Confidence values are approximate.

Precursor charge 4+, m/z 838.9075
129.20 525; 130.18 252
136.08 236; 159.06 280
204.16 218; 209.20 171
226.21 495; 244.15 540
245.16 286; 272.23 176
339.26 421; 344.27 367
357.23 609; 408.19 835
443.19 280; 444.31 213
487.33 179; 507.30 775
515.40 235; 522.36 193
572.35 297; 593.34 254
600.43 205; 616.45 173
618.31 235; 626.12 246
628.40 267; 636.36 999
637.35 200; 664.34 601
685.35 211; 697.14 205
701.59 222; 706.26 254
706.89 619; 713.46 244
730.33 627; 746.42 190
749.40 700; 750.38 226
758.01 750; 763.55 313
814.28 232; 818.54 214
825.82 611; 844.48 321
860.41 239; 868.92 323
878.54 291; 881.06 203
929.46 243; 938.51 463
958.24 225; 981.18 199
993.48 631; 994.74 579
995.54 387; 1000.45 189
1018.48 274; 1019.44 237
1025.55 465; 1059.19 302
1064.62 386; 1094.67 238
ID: DKLSAITDWSAENVHHAIQATADELEVGM[Oxidation]GK
Probability: 99%
Could also be: -
Mods: oxidation on M29
Elemental formula: C143H226N40O51S
Monoisotopic mass: 3351.6041 Da
Mass error: -1.0 ppm
Share of listed intensity explained: 53%
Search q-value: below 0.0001
Neutral mass: 3351.601 Da
Peak labels:
m/z 204.16: y2
m/z 408.19: y4
m/z 507.30: y5
m/z 636.36: y6
m/z 749.40: y7
m/z 878.54: y8
m/z 993.48: y9
m/z 1064.62: y10
m/z 1018.48: y19²⁺
m/z 244.15: b2
m/z 357.23: b3
m/z 515.40: b5
m/z 628.40: b6
m/z 844.48: b8
m/z 938.51: b17²⁺
m/z 626.12: b17³⁺
m/z 1059.19: b19²⁺
m/z 1094.67: b20²⁺
m/z 730.33: b20³⁺
m/z 868.92: b24³⁺
m/z 129.20: y1-H2O
m/z 618.31: y6-H2O
m/z 860.41: y8-H2O
m/z 339.26: b3-H2O
m/z 929.46: b17-H2O²⁺
m/z 487.33: a5
m/z 600.43: a6
m/z 159.06: imm. W
m/z 637.35: y6 isotope
m/z 750.38: y7 isotope

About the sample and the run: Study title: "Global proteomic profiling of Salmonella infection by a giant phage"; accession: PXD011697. Sample conditions: organism: Salmonella enterica serovar Typhimurium; material: cells; medium: M9CA medium with glucose. The digestion used trypsin. Instrument: Orbitrap Fusion Lumos. Fragment tolerance: 0.5 m/z.